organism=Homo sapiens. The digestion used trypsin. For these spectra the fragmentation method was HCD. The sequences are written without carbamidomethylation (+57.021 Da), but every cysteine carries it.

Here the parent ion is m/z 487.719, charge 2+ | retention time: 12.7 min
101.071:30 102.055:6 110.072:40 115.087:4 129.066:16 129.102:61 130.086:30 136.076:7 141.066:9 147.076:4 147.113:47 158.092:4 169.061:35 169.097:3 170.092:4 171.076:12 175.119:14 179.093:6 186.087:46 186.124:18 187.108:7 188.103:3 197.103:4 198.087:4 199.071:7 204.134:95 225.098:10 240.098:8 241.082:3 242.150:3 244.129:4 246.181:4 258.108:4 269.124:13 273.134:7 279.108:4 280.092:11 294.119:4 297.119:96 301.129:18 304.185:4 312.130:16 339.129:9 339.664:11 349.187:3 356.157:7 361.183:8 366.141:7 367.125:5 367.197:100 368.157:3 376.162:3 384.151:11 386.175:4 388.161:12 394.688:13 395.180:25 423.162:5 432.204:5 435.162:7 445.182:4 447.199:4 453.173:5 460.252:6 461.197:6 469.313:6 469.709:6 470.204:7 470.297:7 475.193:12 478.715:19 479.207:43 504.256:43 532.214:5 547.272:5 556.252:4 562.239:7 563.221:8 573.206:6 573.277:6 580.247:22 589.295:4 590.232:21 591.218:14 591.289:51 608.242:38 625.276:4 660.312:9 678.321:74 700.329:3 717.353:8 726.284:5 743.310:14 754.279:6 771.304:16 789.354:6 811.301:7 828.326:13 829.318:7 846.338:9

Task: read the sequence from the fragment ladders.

Since the precursor at m/z 487.719 has charge 2+, its neutral mass is 973.423 Da.

The y-ion series, read from the C-terminus, with a start of 19.018 (water plus a proton):
y1 147.113: +128.095 = K
y2 204.134: +57.021 = G
y3 367.197: +163.063 = Y
y4 504.256: +137.059 = H
y5 591.289: +87.033 = S
y6 678.321: +87.032 = S
MH+ exceeds the last y ion by 296.11, corresponding to an unread stretch

b ions in order from the N-terminus, measured from a proton (1.007):
b(n) 169.061: +168.054 = an unread stretch
b(n) 297.119: +128.058 = Q
b(n) 384.151: +87.032 = S
b(n) 608.242: +224.091 = a mass that would fit H + S
b(n) 771.304: +163.062 = Y
b(n) 828.326: +57.022 = G
Taking water and the last b ion from MH+ leaves 128.09 = K

Together the steps give <gap 168.054>QSSHYGK, with each open stretch written as its mass.

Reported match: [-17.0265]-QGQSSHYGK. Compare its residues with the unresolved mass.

[-17.0265]-QG weighs 168.053, for the gap of 168.054.
The peptide's calculated mass is 973.425 Da.

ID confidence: almost certain
Fragment annotation: 367.197 -> y3, 297.119 -> b3, 204.134 -> y2, 678.321 -> y6, 129.102 -> y1-18, 591.289 -> y5, 147.113 -> y1, 186.087 -> internal-GQ, 479.207 -> precursor-17^2, 504.256 -> y4, 110.072 -> imm. H, 608.242 -> b6, 169.061 -> b2, 101.071 -> imm. Q, 130.086 -> y1-17, 395.180 -> y7-17^2, 580.247 -> a6, 590.232 -> b6-18, 478.715 -> precursor-18^2, 186.124 -> y2-18, 301.129 -> internal-HY, 312.130 -> internal-SSH, 771.304 -> b7, 743.310 -> a7, 591.218 -> b6-17, 394.688 -> y7-18^2, 269.124 -> a3, 828.326 -> b8, 475.193 -> internal-SSHY, 388.161 -> internal-SHY, 339.664 -> y6^2, 280.092 -> b3-17, 384.151 -> b4, 225.098 -> internal-SH, 660.312 -> y6-18, 141.066 -> a2, 187.108 -> y2-17, 356.157 -> a4, 366.141 -> b4-18, 136.076 -> imm. Y, 273.134 -> internal-HY-28, 811.301 -> b8-17, 754.279 -> b7-17, 573.277 -> y5-18, 789.354 -> y7-17, 367.125 -> b4-17, 432.204 -> y8^2, 453.173 -> b5-18, 197.103 -> internal-SH-28, 445.182 -> internal-SHYG, 294.119 -> internal-SSH-18, 158.092 -> internal-GQ-28, 279.108 -> b3-18, 349.187 -> y3-18